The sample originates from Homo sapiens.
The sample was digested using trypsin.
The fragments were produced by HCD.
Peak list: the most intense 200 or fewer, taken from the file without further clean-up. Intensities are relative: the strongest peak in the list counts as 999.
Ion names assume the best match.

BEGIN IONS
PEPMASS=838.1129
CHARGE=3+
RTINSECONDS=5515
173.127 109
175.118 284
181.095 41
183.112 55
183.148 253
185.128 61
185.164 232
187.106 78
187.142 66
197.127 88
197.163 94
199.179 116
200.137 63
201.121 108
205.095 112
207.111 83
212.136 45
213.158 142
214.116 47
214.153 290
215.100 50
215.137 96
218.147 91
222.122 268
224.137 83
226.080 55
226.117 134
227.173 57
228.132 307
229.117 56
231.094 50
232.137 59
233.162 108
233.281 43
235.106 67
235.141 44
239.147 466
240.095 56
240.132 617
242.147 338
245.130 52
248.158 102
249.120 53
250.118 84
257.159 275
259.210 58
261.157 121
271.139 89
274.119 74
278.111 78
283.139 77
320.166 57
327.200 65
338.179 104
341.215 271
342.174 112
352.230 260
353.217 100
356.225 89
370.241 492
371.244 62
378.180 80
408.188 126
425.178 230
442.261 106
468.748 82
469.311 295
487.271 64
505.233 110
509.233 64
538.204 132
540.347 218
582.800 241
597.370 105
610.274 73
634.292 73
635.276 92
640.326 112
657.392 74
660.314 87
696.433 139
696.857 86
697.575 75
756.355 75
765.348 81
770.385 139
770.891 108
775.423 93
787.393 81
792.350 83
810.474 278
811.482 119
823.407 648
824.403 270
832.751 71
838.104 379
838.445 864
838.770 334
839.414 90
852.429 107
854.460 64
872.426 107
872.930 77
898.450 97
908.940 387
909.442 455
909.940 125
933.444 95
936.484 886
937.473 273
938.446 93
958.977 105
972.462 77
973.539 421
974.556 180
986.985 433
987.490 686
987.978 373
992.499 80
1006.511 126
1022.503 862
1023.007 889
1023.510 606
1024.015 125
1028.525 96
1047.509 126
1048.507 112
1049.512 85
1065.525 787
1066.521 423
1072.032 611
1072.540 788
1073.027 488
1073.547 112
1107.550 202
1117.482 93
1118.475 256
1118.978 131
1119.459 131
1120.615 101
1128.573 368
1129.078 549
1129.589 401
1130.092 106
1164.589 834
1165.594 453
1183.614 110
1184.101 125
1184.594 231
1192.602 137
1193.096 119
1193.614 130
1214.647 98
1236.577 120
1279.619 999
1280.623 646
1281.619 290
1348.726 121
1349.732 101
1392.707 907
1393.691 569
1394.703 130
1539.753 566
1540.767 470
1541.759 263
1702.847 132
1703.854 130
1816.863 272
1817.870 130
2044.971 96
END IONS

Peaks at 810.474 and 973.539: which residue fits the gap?
gap=163.065; residue=tyrosine (Y); residue mass=163.063

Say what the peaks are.
  248.16 y2+
  408.19 y3+
  509.23 y4+
  610.27 y5+
  823.41 y7+
  936.48 y8+
  468.75 y8++
  1065.53 y9+
  1164.59 y10+
  582.80 y10++
  1279.62 y11+
  640.33 y11++
  1392.71 y12+
  696.86 y12++
  1539.75 y13+
  770.39 y13++
  1702.85 y14+
  1816.86 y15+
  908.94 y15++
  986.99 y17++
  1022.50 y18++
  1072.03 y19++
  1128.57 y20++
  1192.60 y21++
  257.16 b2+
  370.24 b3+
  469.31 b4+
  540.35 b5+
  597.37 b6+
  696.43 b7+
  810.47 b8+
  973.54 b9+
  487.27 b9++
  1120.62 b10+
  1348.73 b12+
  1183.61 b21++
  1047.51 y9-H2O+
  1184.10 y21-NH3++
  239.15 b2-H2O+
  240.13 b2-NH3+
  352.23 b3-H2O+
  353.22 b3-NH3+
  838.10 precursor+++
  185.16 internal IV-CO
  187.11 internal DV-CO
  201.12 internal LD-CO
  213.16 internal IV
  214.12 internal VN
  214.15 internal QI-CO
  215.10 internal DV
  228.13 internal VAG
  229.12 internal LD
  233.16 internal FL-CO
  242.15 internal QI
  250.12 internal NY-CO
  261.16 internal FL
  271.14 internal GVN
  278.11 internal NY
  327.20 internal VAGV
  341.22 internal QIV
  342.17 internal AGVN
  425.18 internal NYF
  371.24 b3+ isotope
  770.89 y13++ isotope
  811.48 b8+ isotope
  824.40 y7+ isotope
  838.45 precursor+++ isotope
  909.44 y15++ isotope
  909.94 y15++ 2nd isotope
  987.49 y17++ isotope
  1023.01 y18++ isotope
  1023.51 y18++ 2nd isotope
  1024.02 y18++ 3rd isotope
  1048.51 y9-H2O+ isotope
  1049.51 y9-H2O+ 2nd isotope
  1066.52 y9+ isotope
  1072.54 y19++ isotope
  1129.08 y20++ isotope
  1129.59 y20++ 2nd isotope
  1130.09 y20++ 3rd isotope
  1165.59 y10+ isotope
  1184.59 y21-NH3++ isotope
  1193.10 y21++ isotope
  1280.62 y11+ isotope
  1281.62 y11+ 2nd isotope
  1349.73 b12+ isotope
  1540.77 y13+ isotope
  1541.76 y13+ 2nd isotope
  1703.85 y14+ isotope
  1817.87 y15+ isotope

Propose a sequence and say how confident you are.
KQIVAGVNYFLDVELGRTTC[Carbamidomethyl]TK [secure]

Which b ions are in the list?
b2, b3, b4, b5, b6, b7, b8, b9, b10, b12 and b21.

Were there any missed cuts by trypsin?
Missed cleavages: 2; C-terminal to K1 and R17.

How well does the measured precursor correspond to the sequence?
Calculated m/z 838.1125 implies an error of +0.5 ppm.

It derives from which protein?
Cystatin-C (CST3, P01034), residues 80 to 101.